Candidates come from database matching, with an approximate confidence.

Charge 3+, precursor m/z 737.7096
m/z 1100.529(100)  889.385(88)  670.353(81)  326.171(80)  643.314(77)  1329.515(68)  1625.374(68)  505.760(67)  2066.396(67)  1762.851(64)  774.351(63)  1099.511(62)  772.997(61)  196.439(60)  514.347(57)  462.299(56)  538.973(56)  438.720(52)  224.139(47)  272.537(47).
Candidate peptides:
1) SEPQPIYALIPLDMPDANAR, probability 0.60
2) something else, probability 0.40
Marked peaks:
889.385,y(8)
670.353,internal PQPIYA
326.171,internal PLD
643.314,y(6)
1762.851,b(16)-H2O
774.351,y(7)
1099.511,y(10)

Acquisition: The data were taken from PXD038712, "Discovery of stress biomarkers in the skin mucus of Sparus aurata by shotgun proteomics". Sample: Sparus aurata. Conditions of this sample: material: skin mucus; treatment: hypoxia. The digest was prepared with trypsin. The instrument in this experiment was Q Exactive.